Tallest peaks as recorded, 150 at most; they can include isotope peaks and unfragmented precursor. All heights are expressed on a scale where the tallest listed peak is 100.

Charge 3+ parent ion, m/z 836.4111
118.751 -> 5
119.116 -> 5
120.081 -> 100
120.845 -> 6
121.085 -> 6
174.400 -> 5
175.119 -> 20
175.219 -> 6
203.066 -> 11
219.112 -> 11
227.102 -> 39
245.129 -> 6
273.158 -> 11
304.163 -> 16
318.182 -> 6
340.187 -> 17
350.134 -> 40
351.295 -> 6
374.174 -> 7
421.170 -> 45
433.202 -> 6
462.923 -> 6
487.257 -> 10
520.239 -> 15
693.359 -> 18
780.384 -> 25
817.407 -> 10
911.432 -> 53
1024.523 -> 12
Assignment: SDFAVFPEIFTTQLMSFLEER (firm, 99%)
Modified residues: none | Calculated mass: 2506.2090 Da | Intensity explained: 87% | Backbone bonds with an ion: 11 of 20 | Order not fixed by the main ion series: S1-D2, F6-Q13, F17-L18
Matched peaks: {"120.08": "imm. F", "121.09": "imm. F+i", "175.12": "y1", "203.07": "b2", "219.11": "internal-FA", "227.10": "internal-PE", "245.13": "internal-FP", "304.16": "y2", "318.18": "internal-FAV", "340.19": "internal-PEI", "350.13": "b3", "421.17": "b4", "433.20": "y3", "487.26": "internal-FPEI", "520.24": "b5", "693.36": "y5", "780.38": "y6", "911.43": "y7", "1024.52": "y8"}

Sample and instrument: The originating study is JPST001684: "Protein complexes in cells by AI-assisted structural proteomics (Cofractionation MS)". Sampled organism(s): Bacillus subtilis subsp. subtilis str. 168. Sample conditions: strain: 168. Digestion protease: trypsin. Instrument: Q Exactive.